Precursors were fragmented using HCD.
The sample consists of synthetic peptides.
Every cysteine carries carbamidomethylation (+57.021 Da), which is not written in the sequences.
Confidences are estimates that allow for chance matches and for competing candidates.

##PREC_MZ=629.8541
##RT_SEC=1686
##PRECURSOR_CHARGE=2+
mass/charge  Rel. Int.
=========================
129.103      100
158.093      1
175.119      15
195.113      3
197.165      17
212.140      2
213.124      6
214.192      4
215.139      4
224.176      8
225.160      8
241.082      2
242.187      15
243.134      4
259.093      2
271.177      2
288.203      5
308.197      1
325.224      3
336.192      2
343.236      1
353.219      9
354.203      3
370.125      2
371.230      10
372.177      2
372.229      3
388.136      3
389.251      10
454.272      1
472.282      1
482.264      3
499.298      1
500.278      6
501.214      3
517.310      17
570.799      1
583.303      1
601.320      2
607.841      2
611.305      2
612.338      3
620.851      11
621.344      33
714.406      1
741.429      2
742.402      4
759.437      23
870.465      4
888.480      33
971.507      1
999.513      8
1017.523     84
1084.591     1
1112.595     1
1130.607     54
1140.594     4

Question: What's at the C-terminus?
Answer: Arginine, symbol R.

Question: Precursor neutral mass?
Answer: 1257.694 Da. Working: subtract the proton mass 1.00728 from the m/z, then multiply by 2.

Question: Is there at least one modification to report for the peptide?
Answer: The answer is no.

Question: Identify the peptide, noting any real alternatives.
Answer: KLEEEIQTLR
Confidence: confident, 99%
Other possibilities: none found

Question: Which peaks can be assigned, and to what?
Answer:
158.093: y1-NH3
175.119: y1
214.192: a2
215.139: internal-TL
224.176: b2-H2O
225.160: b2-NH3
241.082: internal-EE-H2O
242.187: b2
243.134: internal-LE
259.093: internal-EE
271.177: y2-NH3
288.203: y2
343.236: a3
353.219: b3-H2O
354.203: b3-NH3
370.125: internal-EEE-H2O
371.230: b3
372.177: internal-LEE
372.229: y3-NH3
388.136: internal-EEE
389.251: y3
482.264: b4-H2O
499.298: y4-H2O
517.310: y4
611.305: b5-H2O
620.851: precursor-H2O^2
621.344: precursor-NH3^2
714.406: a6
741.429: y6-H2O
742.402: b6
759.437: y6
870.465: b7
888.480: y7
971.507: b8
999.513: y8-H2O
1017.523: y8
1084.591: b9
1112.595: y9-H2O
1130.607: y9

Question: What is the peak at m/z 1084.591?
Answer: At m/z 1084.591 the ion is b9, which denotes the first 9 residues (KLEEEIQTL), charge 1+.

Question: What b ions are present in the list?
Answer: b2, b3, b6, b7, b8 and b9.

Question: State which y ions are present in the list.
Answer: y1, y2, y3, y4, y6, y7, y8 and y9.